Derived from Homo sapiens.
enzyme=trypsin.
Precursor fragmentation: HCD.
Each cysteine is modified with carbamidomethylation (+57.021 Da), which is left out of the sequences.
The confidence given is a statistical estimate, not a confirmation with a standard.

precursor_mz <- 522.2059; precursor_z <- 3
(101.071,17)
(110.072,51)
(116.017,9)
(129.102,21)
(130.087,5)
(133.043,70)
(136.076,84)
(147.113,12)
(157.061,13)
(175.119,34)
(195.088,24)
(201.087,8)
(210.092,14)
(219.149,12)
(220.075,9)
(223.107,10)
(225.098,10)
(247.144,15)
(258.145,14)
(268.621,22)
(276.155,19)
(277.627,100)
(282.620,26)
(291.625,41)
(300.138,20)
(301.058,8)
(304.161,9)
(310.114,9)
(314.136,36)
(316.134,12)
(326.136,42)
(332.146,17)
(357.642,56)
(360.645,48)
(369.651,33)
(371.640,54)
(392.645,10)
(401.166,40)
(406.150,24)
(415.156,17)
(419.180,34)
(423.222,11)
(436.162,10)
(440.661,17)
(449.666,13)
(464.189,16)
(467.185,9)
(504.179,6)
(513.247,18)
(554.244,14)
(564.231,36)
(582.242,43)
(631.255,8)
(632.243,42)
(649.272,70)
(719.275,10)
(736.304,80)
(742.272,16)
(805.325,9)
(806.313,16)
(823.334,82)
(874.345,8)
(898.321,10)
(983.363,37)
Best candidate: HGHSYCSSQGCER, very high
Modified residues: only the fixed ones
Elemental formula: C60H89N23O23S2
Precursor mass error: +1.0 ppm
Intensity explained: 66%
Backbone bonds with an ion: 10 of 12
Protein: Cell surface hyaluronidase CEMIP2 (CEMIP2, Q9UHN6)
Taxon: Homo sapiens
Assigned peaks: y1 175.12, y2 304.16, y3 464.19, y5 649.27, y6 736.30, y7 823.33, y8 983.36, b2 195.09, b3 332.15, b4 419.18, b4 2+ 210.09, b5 582.24, b5 2+ 291.63, b6 742.27, b6 2+ 371.64, b7 2+ 415.16, y5-H2O 631.26, y5-NH3 632.24, y5-H2O 2+ 316.13, y6-NH3 719.28, y7-H2O 805.33, y7-NH3 806.31, b3-H2O 314.14, b4-H2O 401.17, b4-H2O 2+ 201.09, b5-H2O 564.23, b5-H2O 2+ 282.62, b7-H2O 2+ 406.15, b8-H2O 898.32, b8-H2O 2+ 449.67, a5 554.24, int HS 225.10, imm. Q 101.07, imm. H 110.07, imm. C(cam) 133.04, imm. Y 136.08